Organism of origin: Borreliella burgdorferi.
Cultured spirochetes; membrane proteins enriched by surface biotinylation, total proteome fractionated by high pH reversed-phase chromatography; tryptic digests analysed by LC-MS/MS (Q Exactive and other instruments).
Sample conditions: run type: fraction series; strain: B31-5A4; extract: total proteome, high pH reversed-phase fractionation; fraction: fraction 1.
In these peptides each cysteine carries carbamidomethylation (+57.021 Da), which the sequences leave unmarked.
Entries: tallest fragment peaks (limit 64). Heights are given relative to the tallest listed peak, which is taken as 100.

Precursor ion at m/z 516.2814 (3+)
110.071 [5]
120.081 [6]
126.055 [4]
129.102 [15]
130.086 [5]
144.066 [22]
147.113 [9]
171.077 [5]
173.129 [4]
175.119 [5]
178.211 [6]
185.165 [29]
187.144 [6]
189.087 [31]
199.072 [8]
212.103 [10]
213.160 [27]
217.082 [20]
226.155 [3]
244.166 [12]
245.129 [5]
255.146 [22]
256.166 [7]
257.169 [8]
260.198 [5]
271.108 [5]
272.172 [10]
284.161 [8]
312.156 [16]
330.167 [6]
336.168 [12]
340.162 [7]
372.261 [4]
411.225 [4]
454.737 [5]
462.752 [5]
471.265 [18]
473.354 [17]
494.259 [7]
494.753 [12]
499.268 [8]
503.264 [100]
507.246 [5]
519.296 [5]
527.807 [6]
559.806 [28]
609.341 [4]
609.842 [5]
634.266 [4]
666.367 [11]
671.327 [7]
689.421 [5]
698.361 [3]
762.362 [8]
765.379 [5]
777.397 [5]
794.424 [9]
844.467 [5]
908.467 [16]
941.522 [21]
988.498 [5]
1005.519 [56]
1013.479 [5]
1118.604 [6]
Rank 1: DTIVLPNQFM(ox)KPK
Estimated confidence: high, 99%
Competing matches: -
Explained intensity: 72%
Bond coverage: 11 of 12
Precursor neutral mass: 1545.822 Da
Stretches of unproven order: D1-T2
Peaks accounted for:
110.071 [5] <?>
120.081 [6] <imm F>
126.055 [4] <?>
129.102 [15] <y1-18>
130.086 [5] <y1-17>
144.066 [22] <?>
147.113 [9] <y1>
171.077 [5] <?>
173.129 [4] <?>
175.119 [5] <?>
178.211 [6] <?>
185.165 [29] <int. IV-28>
187.144 [6] <?>
189.087 [31] <a2>
199.072 [8] <b2-18>
212.103 [10] <int. PN>
213.160 [27] <int. IV>
217.082 [20] <b2>
226.155 [3] <y2-18>
244.166 [12] <y2>
245.129 [5] <?>
255.146 [22] <?>
256.166 [7] <?>
257.169 [8] <?>
260.198 [5] <?>
271.108 [5] <?>
272.172 [10] <?>
284.161 [8] <?>
312.156 [16] <b3-18>
330.167 [6] <b3>
336.168 [12] <?>
340.162 [7] <int. PNQ>
372.261 [4] <y3>
411.225 [4] <b4-18>
454.737 [5] <y7^2+>
462.752 [5] <?>
471.265 [18] <y8-64^2+>
473.354 [17] <?>
494.259 [7] <?>
494.753 [12] <y8-17^2+>
499.268 [8] <?>
503.264 [100] <y8^2+>
507.246 [5] <?>
519.296 [5] <y4>
527.807 [6] <y9-64^2+>
559.806 [28] <y9^2+>
609.341 [4] <y10^2+>
609.842 [5] <y10^2+ M+1>
634.266 [4] <int. PNQFM(ox)>
666.367 [11] <y5>
671.327 [7] <?>
689.421 [5] <?>
698.361 [3] <?>
762.362 [8] <int. PNQFM(ox)K>
765.379 [5] <?>
777.397 [5] <y6-17>
794.424 [9] <y6>
844.467 [5] <y7-64>
908.467 [16] <y7>
941.522 [21] <y8-64>
988.498 [5] <y8-17>
1005.519 [56] <y8>
1013.479 [5] <?>
1118.604 [6] <y9>